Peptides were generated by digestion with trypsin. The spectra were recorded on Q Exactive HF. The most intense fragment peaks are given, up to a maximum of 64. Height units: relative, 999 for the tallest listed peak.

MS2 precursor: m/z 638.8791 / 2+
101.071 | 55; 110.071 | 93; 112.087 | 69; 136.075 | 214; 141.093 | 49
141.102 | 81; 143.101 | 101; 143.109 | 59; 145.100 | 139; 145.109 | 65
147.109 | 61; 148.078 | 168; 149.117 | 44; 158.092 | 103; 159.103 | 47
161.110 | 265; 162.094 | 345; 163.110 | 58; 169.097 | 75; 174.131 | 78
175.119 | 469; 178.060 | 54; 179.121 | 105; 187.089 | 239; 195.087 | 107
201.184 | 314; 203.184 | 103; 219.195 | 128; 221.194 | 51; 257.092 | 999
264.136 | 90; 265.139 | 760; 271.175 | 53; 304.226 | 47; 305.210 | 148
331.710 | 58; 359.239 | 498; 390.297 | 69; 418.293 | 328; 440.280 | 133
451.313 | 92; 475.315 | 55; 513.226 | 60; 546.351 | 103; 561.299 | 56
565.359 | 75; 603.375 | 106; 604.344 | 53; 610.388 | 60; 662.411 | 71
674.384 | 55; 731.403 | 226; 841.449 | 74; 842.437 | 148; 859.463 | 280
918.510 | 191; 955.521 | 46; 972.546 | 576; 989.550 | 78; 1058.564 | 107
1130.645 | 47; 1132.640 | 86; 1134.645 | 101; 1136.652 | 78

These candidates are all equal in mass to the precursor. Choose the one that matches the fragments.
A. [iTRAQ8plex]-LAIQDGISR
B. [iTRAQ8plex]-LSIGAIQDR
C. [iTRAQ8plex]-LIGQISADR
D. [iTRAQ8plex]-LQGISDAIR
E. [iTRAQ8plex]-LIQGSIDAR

Answer: D, [iTRAQ8plex]-LQGISDAIR.

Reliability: 99%
Peak assignments:
  101.071 immonium Q
  112.087 immonium R-NH3
  158.092 y1-NH3
  175.119 y1
  271.175 y2-NH3
  305.210 intact tag
  359.239 y3
  390.297 a1
  418.293 b1
  546.351 b2
  561.299 y5
  603.375 b3
  674.384 y6
  731.403 y7
  841.449 y8-H2O
  842.437 y8-NH3
  859.463 y8
  918.510 b6
  989.550 b7